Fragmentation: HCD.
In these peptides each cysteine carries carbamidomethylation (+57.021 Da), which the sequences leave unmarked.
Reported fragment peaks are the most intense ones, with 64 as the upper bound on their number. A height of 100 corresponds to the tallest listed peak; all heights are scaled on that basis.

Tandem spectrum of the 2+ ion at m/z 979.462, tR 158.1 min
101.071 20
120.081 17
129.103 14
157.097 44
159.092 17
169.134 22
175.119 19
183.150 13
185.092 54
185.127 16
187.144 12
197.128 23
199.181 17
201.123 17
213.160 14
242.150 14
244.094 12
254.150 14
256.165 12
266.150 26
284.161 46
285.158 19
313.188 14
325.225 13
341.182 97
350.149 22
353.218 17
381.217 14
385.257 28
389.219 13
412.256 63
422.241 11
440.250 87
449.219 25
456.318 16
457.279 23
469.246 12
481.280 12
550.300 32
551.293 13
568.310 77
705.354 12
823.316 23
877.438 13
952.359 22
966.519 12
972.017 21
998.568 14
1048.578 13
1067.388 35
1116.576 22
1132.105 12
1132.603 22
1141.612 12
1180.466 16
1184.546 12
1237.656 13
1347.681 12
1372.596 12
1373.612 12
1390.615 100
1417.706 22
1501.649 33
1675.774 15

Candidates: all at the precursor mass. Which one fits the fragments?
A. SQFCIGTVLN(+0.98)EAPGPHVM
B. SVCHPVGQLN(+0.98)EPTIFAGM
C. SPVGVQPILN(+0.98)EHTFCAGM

SPVGVQPILN(+0.98)EHTFCAGM, option C. b and y ion matches: 0 for A, 0 for B and 10 for C.

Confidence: 0.99
Explained peaks:
ion	m/z
immonium Q	101.071
immonium F	120.081
a(2)	157.097
PV-CO internal	169.134
b(2)	185.092
PV internal	197.128
PVG internal	254.150
a(3)	256.165
b(3)-H2O	266.150
b(3)	284.161
GVQ internal	285.158
a(4)	313.188
b(4)	341.182
PVGV internal	353.218
a(5)	412.256
b(5)-H2O	422.241
b(5)	440.250
PVGVQ internal	481.280
b(6)-H2O	550.300
b(6)	568.310
PILN(+0.98)EH internal	705.354
y(7)	823.316
y(8)	952.359
y(9)	1067.388
y(10)	1180.466
y(12)-H2O	1372.596
y(12)	1390.615
y(13)-NH3	1501.649